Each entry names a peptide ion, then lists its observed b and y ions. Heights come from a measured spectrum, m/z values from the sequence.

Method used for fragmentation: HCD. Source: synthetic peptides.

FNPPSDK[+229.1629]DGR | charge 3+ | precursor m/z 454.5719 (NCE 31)
[175.119,5.0] y1
[232.140,23.0] y2
[262.119,15.0] b2
[352.716,8.0] y4++
[410.230,2.0] y5++
[453.746,12.0] y6++
[502.272,79.0] y7++
[550.799,100.0] y8++
[607.820,5.0] y9++
[906.484,1.0] y6
[1003.537,2.0] y7

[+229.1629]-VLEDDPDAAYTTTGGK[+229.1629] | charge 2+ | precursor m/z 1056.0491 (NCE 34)
[329.239,58.0] b1
[376.276,15.0] y1
[433.297,14.0] y2
[442.323,26.0] b2
[490.319,27.0] y3
[571.365,23.0] b3
[591.366,20.0] y4
[686.392,43.0] b4
[692.414,17.0] y5
[793.462,20.0] y6
[801.419,100.0] b5
[956.525,13.0] y7
[1013.499,17.0] b7
[1027.562,8.0] y8
[1084.536,6.0] b8
[1098.599,17.0] y9
[1155.573,7.0] b9
[1213.626,2.0] y10
[1310.679,26.0] y11
[1318.636,3.0] b10
[1425.706,4.0] y12
[1540.733,1.0] y13

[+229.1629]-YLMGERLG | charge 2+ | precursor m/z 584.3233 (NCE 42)
[189.123,21.0] y2
[345.224,53.0] y3
[393.234,96.0] b1
[474.267,5.0] y4
[490.265,38.0] b6++
[506.318,100.0] b2
[531.289,19.0] y5
[637.358,60.0] b3
[662.329,30.0] y6
[694.380,60.0] b4
[775.413,47.0] y7
[823.422,41.0] b5